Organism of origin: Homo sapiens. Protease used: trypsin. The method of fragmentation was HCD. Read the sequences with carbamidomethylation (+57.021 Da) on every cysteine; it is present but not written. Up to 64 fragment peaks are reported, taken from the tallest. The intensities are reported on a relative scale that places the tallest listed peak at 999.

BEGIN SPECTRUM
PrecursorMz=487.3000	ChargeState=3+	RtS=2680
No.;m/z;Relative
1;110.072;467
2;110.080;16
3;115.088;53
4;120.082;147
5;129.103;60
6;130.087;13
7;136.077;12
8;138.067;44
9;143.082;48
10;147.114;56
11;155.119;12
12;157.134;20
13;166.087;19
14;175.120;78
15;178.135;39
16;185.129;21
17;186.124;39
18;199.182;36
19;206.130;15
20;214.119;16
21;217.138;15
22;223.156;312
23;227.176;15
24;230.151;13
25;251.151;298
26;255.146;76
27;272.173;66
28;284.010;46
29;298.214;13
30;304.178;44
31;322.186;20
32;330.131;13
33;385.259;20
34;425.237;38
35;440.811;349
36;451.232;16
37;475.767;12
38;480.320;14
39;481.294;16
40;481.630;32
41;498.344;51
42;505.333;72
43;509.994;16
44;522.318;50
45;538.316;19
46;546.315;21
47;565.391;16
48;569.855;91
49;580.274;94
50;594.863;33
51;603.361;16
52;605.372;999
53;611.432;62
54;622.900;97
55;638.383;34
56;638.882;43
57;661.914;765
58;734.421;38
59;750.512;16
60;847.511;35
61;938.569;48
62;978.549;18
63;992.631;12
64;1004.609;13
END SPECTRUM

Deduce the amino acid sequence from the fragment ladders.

With m/z 487.3000 and charge 3+, the precursor has a neutral mass of 1458.878 Da.

y ladder as read from the C-terminus, with water plus a proton (19.018) as the base:
y1 175.120: +156.102 = R
y2 272.173: +97.053 = P
y3 385.259: +113.086 = L/I
y4 498.344: +113.085 = L/I
y5 611.432: +113.088 = L/I
Step from the final y ion to the whole peptide (MH+): 848.45 = a stretch of undetermined residues

b ions, from the N-terminus, starting at a proton (1.007):
b2 251.151: +250.144 = perhaps H + L/I (order unknown)
b3 322.186: +71.035 = A
b4 451.232: +129.046 = E
b5 580.274: +129.042 = E

Across the two ladders, b 580.274 to the complement of y 611.432: 269.19 = perhaps L/I + R (order unknown)

That gives [gap 250.144]AEE[gap 269.19]LLLPR; these steps do not settle the rest. Read L as L or I.

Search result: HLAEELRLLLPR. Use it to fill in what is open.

250.144: HL, 250.143 by calculation
269.19: LR, 269.185 by calculation
The whole peptide comes to 1458.867 Da, against 1458.878 measured.

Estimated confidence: secure
Fragment annotation: 110.072 (imm(H)), 157.134 (internal LA-CO), 175.120 (y1), 185.129 (internal LA), 199.182 (internal LL-CO), 223.156 (a2), 227.176 (internal LL), 251.151 (b2), 255.146 (y2-NH3), 272.173 (y2), 304.178 (b3-H2O), 322.186 (b3), 330.131 (internal AEE), 385.259 (y3), 425.237 (b7++), 440.811 (y7++), 451.232 (b4), 481.294 (p-H2O+++), 481.630 (p-NH3+++), 498.344 (y4), 505.333 (y8++), 538.316 (b9++), 569.855 (y9++), 580.274 (b5), 594.863 (b10++), 605.372 (y10++), 611.432 (y5), 661.914 (y11++), 750.512 (y6-NH3), 992.631 (y8-NH3)